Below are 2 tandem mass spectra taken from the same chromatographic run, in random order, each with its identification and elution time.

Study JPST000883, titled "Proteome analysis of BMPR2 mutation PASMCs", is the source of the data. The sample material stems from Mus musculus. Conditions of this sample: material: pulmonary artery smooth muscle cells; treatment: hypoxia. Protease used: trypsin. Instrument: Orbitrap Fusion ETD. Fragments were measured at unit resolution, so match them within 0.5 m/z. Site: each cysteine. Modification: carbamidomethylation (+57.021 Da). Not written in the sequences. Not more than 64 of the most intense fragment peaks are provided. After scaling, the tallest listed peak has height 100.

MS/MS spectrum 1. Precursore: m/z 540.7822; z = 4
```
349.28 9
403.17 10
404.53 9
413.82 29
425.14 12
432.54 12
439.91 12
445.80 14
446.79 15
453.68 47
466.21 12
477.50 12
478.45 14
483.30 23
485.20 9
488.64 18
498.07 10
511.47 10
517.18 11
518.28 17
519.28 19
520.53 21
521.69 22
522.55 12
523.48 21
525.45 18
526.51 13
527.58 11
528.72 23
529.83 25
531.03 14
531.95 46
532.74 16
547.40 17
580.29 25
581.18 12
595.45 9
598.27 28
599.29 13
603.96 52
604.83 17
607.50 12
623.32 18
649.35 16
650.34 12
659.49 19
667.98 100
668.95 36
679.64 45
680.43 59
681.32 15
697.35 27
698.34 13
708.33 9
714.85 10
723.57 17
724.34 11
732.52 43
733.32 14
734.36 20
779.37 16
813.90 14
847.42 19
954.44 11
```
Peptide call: QLVEQVEQIQKEQNYQR
Chance of being right: 0.99
Alternatives: none
Ion assignments:
```
349.28 9 "?"
403.17 10 "?"
404.53 9 "?"
413.82 29 "?"
425.14 12 "?"
432.54 12 "?"
439.91 12 "?"
445.80 14 "?"
446.79 15 "?"
453.68 47 "?"
466.21 12 "y3"
477.50 12 "?"
478.45 14 "?"
483.30 23 "?"
485.20 9 "?"
488.64 18 "?"
498.07 10 "?"
511.47 10 "?"
517.18 11 "?"
518.28 17 "?"
519.28 19 "?"
520.53 21 "?"
521.69 22 "?"
522.55 12 "?"
523.48 21 "?"
525.45 18 "?"
526.51 13 "?"
527.58 11 "?"
528.72 23 "?"
529.83 25 "?"
531.03 14 "?"
531.95 46 "?"
532.74 16 "?"
547.40 17 "y8^2"
580.29 25 "y4"
581.18 12 "y4 M+1"
595.45 9 "?"
598.27 28 "b5 or b10^2"
599.29 13 "?"
603.96 52 "y9^2"
604.83 17 "?"
607.50 12 "?"
623.32 18 "?"
649.35 16 "?"
650.34 12 "?"
659.49 19 "?"
667.98 100 "y10^2"
668.95 36 "?"
679.64 45 "?"
680.43 59 "b6-NH3"
681.32 15 "b6-NH3 M+1"
697.35 27 "b6"
698.34 13 "b6 M+1"
708.33 9 "y5"
714.85 10 "?"
723.57 17 "?"
724.34 11 "?"
732.52 43 "y11^2"
733.32 14 "?"
734.36 20 "?"
779.37 16 "?"
813.90 14 "?"
847.42 19 "?"
954.44 11 "b8"
```
RT: 39.5 min

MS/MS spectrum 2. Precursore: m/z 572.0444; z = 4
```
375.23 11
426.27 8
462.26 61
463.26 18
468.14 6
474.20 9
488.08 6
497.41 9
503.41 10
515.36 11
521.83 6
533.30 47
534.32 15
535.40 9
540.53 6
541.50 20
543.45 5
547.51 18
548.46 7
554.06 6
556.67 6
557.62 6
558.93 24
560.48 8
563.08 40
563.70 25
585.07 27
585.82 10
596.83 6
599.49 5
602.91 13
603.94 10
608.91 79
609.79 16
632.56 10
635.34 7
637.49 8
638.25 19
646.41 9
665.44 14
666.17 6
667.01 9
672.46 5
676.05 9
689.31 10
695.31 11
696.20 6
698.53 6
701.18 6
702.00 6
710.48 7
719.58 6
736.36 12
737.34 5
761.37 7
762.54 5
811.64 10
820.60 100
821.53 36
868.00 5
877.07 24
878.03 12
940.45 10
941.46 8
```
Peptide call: LAMLQEHVGNLGSSSDLASTVR
Chance of being right: 0.99
Alternatives: none
Ion assignments:
```
375.23 11 "y3"
426.27 8 "?"
462.26 61 "y4"
463.26 18 "y4 M+1"
468.14 6 "?"
474.20 9 "?"
488.08 6 "?"
497.41 9 "?"
503.41 10 "?"
515.36 11 "y5-H2O"
521.83 6 "?"
533.30 47 "y5"
534.32 15 "y5 M+1"
535.40 9 "?"
540.53 6 "?"
541.50 20 "?"
543.45 5 "?"
547.51 18 "b10^2"
548.46 7 "?"
554.06 6 "?"
556.67 6 "?"
557.62 6 "?"
558.93 24 "?"
560.48 8 "?"
563.08 40 "?"
563.70 25 "?"
585.07 27 "?"
585.82 10 "?"
596.83 6 "y12^2"
599.49 5 "?"
602.91 13 "?"
603.94 10 "?"
608.91 79 "?"
609.79 16 "?"
632.56 10 "b12^2"
635.34 7 "?"
637.49 8 "?"
638.25 19 "?"
646.41 9 "y6"
665.44 14 "?"
666.17 6 "?"
667.01 9 "b13-H2O^2"
672.46 5 "?"
676.05 9 "b13^2"
689.31 10 "?"
695.31 11 "?"
696.20 6 "?"
698.53 6 "?"
701.18 6 "?"
702.00 6 "?"
710.48 7 "?"
719.58 6 "b14^2"
736.36 12 "?"
737.34 5 "?"
761.37 7 "y7"
762.54 5 "?"
811.64 10 "?"
820.60 100 "b16^2"
821.53 36 "?"
868.00 5 "?"
877.07 24 "b17^2"
878.03 12 "?"
940.45 10 "?"
941.46 8 "?"
```
RT: 50.8 min